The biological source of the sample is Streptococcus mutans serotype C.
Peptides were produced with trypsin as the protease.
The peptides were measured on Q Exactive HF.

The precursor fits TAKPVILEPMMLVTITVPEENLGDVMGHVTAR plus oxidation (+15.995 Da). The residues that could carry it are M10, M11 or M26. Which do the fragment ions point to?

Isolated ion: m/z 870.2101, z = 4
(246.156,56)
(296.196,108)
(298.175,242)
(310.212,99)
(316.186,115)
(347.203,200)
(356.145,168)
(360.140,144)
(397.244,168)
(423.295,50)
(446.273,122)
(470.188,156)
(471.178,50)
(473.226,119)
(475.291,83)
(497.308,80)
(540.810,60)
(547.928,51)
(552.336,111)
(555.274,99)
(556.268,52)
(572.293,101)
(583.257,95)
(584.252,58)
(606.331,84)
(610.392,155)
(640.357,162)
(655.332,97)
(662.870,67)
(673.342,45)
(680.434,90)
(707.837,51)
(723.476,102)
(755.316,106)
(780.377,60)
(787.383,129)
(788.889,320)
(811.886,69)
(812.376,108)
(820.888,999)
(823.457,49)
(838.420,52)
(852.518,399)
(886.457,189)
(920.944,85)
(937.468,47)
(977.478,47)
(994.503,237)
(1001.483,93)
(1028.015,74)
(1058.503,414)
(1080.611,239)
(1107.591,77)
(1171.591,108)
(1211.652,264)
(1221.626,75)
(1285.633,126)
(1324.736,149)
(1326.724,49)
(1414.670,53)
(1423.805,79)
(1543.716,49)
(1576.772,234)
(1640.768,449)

The site is M26: TAKPVILEPMMLVTITVPEENLGDVM[+15.9949]GHVTAR. y15(2+) at 820.888, y10 at 1058.503 and y15 at 1640.768: consistent with M26, not with M11. M26 accounts for y15(2+) at 820.888, y10 at 1058.503 and y15 at 1640.768, which M10 cannot do.

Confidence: 99%
Fragment assignments: 246.156 y2, 347.203 y3, 446.273 y4, 640.357 y6, 787.383 y7, 886.457 y8, 1001.483 y9, 1058.503 y10, 1171.591 y11, 1285.633 y12, 1414.670 y13, 707.837 y13(2+), 1543.716 y14, 1640.768 y15, 820.888 y15(2+), 920.944 y17(2+), 1028.015 y19(2+), 994.503 y27(3+), 497.308 b5, 610.392 b6, 723.476 b7, 852.518 b8, 475.291 b9(2+), 1080.611 b10, 540.810 b10(2+), 1211.652 b11, 606.331 b11(2+), 1324.736 b12, 662.870 b12(2+), 1423.805 b13, 1107.591 y11-64, 1221.626 y12-64, 1576.772 y15-64, 788.889 y15-64(2+), 811.886 y15-18(2+), 812.376 y15-17(2+), 298.175 TVP internal, 310.212 PVI internal, 316.186 TIT internal, 356.145 PEE internal, 360.140 PMM internal, 423.295 PVIL internal, 470.188 PEEN internal, 473.226 PMML internal, 552.336 PVILE internal, 572.293 PMMLV internal, 673.342 PMMLVT internal